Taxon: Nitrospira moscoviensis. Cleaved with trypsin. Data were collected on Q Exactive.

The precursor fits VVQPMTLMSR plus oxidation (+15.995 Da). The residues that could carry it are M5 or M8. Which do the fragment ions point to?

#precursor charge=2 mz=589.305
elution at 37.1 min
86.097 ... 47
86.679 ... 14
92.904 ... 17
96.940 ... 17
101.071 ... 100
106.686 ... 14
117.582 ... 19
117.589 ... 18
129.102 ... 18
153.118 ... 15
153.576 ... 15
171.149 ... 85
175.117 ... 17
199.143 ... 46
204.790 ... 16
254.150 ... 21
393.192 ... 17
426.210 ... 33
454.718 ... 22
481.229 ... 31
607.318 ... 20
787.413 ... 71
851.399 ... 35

M5 is the site: VVQPM(ox)TLMSR. M5 fits y3 at 393.192 and y5 at 607.318; the alternative, M8, fails to.

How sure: firm
Interpreted peaks: 86.097 [Imm-L/I] | 101.071 [Imm-Q] | 171.149 [a2] | 175.117 [y1] | 199.143 [b2] | 393.192 [y3] | 426.210 [y7++] | 481.229 [y8-H2O++] | 607.318 [y5] | 787.413 [y7-CH4SO] | 851.399 [y7]